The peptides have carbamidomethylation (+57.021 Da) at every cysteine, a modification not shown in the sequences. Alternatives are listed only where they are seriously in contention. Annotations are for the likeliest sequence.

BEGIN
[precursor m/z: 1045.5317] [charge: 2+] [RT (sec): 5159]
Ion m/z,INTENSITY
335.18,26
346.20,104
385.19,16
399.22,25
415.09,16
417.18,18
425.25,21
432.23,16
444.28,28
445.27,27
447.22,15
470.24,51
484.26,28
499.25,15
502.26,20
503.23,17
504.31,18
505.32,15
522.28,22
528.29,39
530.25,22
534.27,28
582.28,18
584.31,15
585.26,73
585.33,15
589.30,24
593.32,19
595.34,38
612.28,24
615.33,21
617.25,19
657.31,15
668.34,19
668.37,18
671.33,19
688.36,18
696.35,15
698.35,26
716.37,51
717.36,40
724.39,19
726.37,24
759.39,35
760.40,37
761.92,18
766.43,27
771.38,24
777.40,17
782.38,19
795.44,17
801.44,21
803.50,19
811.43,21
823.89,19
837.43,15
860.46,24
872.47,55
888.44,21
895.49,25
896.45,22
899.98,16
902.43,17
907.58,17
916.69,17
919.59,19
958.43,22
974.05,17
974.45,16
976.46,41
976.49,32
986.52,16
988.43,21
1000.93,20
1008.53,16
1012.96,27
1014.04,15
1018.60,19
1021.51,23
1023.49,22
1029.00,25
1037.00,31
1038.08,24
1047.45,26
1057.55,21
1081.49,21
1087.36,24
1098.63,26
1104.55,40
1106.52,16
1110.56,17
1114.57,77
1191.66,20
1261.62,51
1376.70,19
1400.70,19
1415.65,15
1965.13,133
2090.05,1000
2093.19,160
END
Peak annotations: parent at 2090.05, y4 at 346.20, y12 at 1114.57, y9 at 872.47, b7 at 716.37, y13 at 1261.62, b11 at 1104.55, y8 at 759.39, b9 at 976.49, parent-NH3++ at 1037.00, y5 at 445.27, b7-H2O at 698.35, b5 at 530.25, b8-H2O at 811.43, y11 at 1057.55, a5 at 502.26, y7-NH3 at 671.33, y7 at 688.36, b4 at 417.18, y10 at 986.52, y17++ at 837.43
Proposed peptides:
1. MGIDISVLM(+15.99)GANIANEVAAGK [near certain]
Molecular formula: C88H152N24O30S2
Calculated mass: 2089.0548 Da
Matched intensity: 46%
Bonds covered: 12 of 20
Observed mass: 2089.049 Da
Stretches of unproven order: M1-D4, S6-V7, N15-E16, A18-K21

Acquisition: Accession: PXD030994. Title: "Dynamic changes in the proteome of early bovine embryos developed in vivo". Derived from Bos taurus. Experimental condition: strain: Holstein (donor dams); material: pooled embryos; setting: developed in vivo; time: blastocyst. Protease for the digest: trypsin. Acquisition was done on timsTOF Pro.